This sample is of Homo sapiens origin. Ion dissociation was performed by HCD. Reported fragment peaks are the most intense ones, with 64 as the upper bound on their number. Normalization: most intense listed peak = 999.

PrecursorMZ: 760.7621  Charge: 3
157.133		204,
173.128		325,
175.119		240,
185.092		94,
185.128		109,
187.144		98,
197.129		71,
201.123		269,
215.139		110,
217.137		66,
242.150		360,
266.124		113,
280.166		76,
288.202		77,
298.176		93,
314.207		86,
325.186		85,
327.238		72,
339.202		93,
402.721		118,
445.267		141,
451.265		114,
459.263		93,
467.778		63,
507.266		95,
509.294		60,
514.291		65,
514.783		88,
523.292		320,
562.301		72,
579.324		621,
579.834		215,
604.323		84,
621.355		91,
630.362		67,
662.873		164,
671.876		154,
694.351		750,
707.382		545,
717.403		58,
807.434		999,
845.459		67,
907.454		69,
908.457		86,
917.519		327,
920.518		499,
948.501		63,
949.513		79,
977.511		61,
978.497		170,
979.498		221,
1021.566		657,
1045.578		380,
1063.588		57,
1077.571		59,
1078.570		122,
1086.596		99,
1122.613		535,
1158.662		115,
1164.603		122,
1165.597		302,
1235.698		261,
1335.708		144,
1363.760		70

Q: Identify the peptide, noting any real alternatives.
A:
  SLLQHQPLQLTTLLDQYIR [confident]

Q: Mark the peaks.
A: 175.119 -> y1, 288.202 -> y2, 451.265 -> y3, 694.351 -> y5, 807.434 -> y6, 920.518 -> y7, 1021.566 -> y8, 1122.613 -> y9, 1235.698 -> y10, 1363.760 -> y11, 201.123 -> b2, 314.207 -> b3, 579.324 -> b5, 707.382 -> b6, 402.721 -> b7^2, 917.519 -> b8, 459.263 -> b8^2, 1045.578 -> b9, 523.292 -> b9^2, 1158.662 -> b10, 579.834 -> b10^2, 630.362 -> b11^2, 562.301 -> b5-NH3, 514.291 -> b9-H2O^2, 514.783 -> b9-NH3^2, 621.355 -> b11-H2O^2, 671.876 -> b12-H2O^2, 173.128 -> a2, 187.144 -> int(LT-CO), 197.129 -> int(LT-H2O), 215.139 -> int(LT), 242.150 -> int(LQ), 266.124 -> int(QH), 339.202 -> int(QPL), 507.266 -> int(LQHQ)

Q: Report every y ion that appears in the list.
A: y1, y2, y3, y5, y6, y7, y8, y9, y10 and y11.

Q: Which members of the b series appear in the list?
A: b2, b3, b5, b6, b7, b8, b9, b10 and b11.